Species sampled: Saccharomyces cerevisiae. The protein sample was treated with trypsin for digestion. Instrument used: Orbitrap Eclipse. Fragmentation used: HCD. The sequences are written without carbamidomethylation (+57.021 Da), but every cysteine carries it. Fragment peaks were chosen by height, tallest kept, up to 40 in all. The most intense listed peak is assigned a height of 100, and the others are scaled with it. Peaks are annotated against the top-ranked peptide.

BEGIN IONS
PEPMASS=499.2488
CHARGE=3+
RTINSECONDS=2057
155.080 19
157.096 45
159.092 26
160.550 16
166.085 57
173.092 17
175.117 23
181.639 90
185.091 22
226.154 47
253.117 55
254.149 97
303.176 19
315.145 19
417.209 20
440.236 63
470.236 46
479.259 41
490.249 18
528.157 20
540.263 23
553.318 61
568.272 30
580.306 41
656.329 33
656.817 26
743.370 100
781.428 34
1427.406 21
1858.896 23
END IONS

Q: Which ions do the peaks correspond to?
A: {"y3": 440.236, "y4": 553.318, "y11+++": 470.236, "a2": 157.096, "DIIH internal": 479.259, "y6": 781.428, "y10++": 656.329, "immonium W": 159.092, "y1": 175.117, "b2": 185.091, "y2": 303.176}

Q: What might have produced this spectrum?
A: SPSEWQDIIHQR - almost certain, 99%